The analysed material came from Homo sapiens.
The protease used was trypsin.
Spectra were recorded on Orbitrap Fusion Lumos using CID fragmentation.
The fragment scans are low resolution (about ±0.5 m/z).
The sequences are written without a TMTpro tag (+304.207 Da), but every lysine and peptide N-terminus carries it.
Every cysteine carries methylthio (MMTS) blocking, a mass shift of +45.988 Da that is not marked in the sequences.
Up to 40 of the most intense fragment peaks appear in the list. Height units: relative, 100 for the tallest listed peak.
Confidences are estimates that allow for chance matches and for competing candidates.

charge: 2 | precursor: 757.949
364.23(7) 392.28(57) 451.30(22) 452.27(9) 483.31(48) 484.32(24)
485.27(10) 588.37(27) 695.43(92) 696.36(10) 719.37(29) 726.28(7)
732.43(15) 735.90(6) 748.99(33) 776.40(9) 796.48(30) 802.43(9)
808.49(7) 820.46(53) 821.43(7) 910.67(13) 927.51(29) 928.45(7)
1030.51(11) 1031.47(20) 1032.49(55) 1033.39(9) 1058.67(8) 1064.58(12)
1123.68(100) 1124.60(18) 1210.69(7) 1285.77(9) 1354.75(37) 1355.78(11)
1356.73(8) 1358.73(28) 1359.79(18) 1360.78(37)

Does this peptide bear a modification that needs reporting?
No reportable modification.

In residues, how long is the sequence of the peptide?
It contains 8 residues.

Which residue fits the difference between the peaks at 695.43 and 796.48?
Delta = 101.05; match: threonine (T) (residue mass 101.05).

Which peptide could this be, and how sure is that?
SPVMTPFK, probability 99%

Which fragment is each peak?
ion	m/z
a1	364.23
b1	392.28
y1	451.30
b3	588.37
y3	695.43
y3 iso1	696.36
b4	719.37
precursor-18^2+	748.99
y4	796.48
b5-18	802.43
b5	820.46
b5 iso1	821.43
y5	927.51
y5 iso1	928.45
b7	1064.58
y7	1123.68
y7 iso1	1124.60

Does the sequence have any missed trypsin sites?
No site was missed.

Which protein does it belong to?
Isoform 3 of LIM and calponin homology domains-containing protein 1 (LIMCH1, Q9UPQ0-3), residues 1141 to 1148 (shared; other genes: 1).

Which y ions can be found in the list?
y1, y3, y4, y5 and y7.